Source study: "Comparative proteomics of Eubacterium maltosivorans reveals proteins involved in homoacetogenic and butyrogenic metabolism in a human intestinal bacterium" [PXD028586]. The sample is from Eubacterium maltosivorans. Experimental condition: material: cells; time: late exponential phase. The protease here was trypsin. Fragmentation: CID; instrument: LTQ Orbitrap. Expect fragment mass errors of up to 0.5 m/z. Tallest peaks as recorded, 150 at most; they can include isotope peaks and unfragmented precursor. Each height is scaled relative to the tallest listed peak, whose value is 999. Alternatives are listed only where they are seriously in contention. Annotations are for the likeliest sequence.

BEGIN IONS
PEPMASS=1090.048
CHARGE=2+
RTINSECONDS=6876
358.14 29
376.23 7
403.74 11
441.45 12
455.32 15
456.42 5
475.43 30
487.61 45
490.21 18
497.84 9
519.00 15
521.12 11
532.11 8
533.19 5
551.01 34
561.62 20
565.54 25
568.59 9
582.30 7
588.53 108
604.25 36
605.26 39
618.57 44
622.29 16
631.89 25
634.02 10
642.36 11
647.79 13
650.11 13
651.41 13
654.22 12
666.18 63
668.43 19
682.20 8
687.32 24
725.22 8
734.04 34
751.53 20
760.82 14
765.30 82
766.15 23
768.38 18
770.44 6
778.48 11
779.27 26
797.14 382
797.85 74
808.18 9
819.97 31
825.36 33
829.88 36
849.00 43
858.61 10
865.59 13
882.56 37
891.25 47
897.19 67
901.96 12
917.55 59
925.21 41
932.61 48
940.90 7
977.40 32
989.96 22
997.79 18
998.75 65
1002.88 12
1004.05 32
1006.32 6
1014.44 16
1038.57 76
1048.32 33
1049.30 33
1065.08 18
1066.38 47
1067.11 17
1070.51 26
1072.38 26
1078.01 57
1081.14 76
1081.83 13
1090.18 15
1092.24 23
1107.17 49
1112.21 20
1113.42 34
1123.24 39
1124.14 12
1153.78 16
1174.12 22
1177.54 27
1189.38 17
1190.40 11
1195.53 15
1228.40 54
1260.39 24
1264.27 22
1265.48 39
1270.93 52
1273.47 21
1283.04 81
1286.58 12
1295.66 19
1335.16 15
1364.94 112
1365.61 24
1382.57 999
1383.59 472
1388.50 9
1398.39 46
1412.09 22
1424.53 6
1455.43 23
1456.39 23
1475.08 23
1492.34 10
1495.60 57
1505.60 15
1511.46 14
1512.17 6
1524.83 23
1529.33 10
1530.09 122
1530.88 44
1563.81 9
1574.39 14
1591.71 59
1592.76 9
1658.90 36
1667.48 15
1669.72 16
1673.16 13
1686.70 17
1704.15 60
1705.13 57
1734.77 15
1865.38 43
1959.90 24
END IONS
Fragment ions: b3 (358.14), y5 (475.43), y6 (588.53), y7 (687.32), y15^2 (765.30), b6-H2O (779.27), b6 (797.14), y16^2 (829.88), y10 (998.75), b9-H2O (1048.32), b9 (1066.38), precursor-H2O^2 (1081.14), y14-H2O (1364.94), y14-NH3 (1365.61), y14 (1382.57), y14 M+1 (1383.59), y15 (1530.09), b14 (1591.71), b14 M+1 (1592.76), y16 (1658.90)
Candidates, best first:
1. LDEYEFPGDDTPIVIGSALK | very strong
PTMs: none; Elemental formula: C99H151N21O34; Theoretical neutral mass: 2178.0732 Da; Intensity explained: 49%; Cleavages seen: 9 of 19; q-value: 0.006; Organism: Eubacterium maltosivorans; Stretches of unproven order: L1-E3, P7-D9, T11-I13, G16-K20